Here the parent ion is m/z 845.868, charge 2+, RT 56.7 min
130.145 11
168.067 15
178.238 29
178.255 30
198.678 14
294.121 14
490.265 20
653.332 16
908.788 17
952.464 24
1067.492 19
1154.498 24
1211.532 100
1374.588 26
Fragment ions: y4 490.265 | y5 653.332 | y8 952.464 | y9 1067.492 | y10 1154.498 | y11 1211.532 | y12 1374.588
Possible peptides:
* GTTGYGSDNNAYDTVR, 90%
Modifications: none | Elemental formula: C69H103N21O29 | Monoisotopic mass: 1689.7231 Da | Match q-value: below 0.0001 | Species: Caenorhabditis elegans | Order not shown by the fragments: G1-G4, N9-A11, D13-R16

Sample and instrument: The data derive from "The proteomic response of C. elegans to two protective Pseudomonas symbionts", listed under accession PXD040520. Sampled organism(s): Caenorhabditis elegans. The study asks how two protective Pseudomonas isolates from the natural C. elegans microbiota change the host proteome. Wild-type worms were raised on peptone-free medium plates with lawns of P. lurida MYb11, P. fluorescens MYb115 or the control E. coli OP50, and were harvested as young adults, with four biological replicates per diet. Sample conditions: material: whole body; genotype: wild type; treatment: Escherichia coli OP50 (control); time: 12 h post L4 (young adult); medium: peptone-free medium plates. Cleavage enzyme: trypsin. Precursors were fragmented using HCD; instrument: Orbitrap Fusion Lumos.